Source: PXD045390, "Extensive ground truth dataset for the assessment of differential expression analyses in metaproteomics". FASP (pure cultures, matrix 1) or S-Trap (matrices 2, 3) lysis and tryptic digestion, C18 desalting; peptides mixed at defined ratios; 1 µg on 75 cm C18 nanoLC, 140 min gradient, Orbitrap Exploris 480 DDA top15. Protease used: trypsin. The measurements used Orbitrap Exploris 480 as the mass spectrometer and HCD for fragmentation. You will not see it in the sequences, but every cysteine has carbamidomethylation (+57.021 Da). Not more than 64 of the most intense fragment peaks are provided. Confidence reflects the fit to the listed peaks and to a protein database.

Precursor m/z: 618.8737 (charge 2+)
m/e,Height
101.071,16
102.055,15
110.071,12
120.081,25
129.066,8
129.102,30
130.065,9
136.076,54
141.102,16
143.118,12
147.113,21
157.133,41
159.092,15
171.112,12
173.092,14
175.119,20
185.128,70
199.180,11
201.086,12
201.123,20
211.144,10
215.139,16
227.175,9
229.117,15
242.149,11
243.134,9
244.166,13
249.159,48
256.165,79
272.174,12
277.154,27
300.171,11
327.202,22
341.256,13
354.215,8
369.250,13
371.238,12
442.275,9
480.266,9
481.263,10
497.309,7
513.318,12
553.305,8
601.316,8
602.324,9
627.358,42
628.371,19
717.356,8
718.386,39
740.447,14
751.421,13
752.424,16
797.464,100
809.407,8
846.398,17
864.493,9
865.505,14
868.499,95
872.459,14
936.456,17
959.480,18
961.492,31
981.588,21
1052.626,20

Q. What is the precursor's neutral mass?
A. Evaluating 2 × (m/z − 1.00728) gives 1235.733 Da.

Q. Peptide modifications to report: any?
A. Nope.

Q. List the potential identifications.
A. LAALAGINAAPVR [very high]

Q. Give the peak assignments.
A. 797.464 -> y8 | 868.499 -> y9 | 256.165 -> b3 | 185.128 -> b2 | 627.358 -> y6 | 157.133 -> a2 | 327.202 -> AALA internal | 981.588 -> y10 | 1052.626 -> y11 | 175.119 -> y1 | 101.071 -> AG-28 internal | 740.447 -> y7 | 369.250 -> b4 | 341.256 -> a4 | 171.112 -> GI internal | 371.238 -> y3 | 513.318 -> y5 | 143.118 -> GI-28 internal | 242.149 -> LAG internal | 442.275 -> y4 | 354.215 -> y3-17 | 129.066 -> AG internal | 497.309 -> b6

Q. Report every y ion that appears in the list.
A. y1, y3, y4, y5, y6, y7, y8, y9, y10 and y11.

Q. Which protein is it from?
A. HipA-like C-terminal domain-containing protein (pRL110192, Q1M6J4, Rhizobium johnstonii), residues 177 to 189.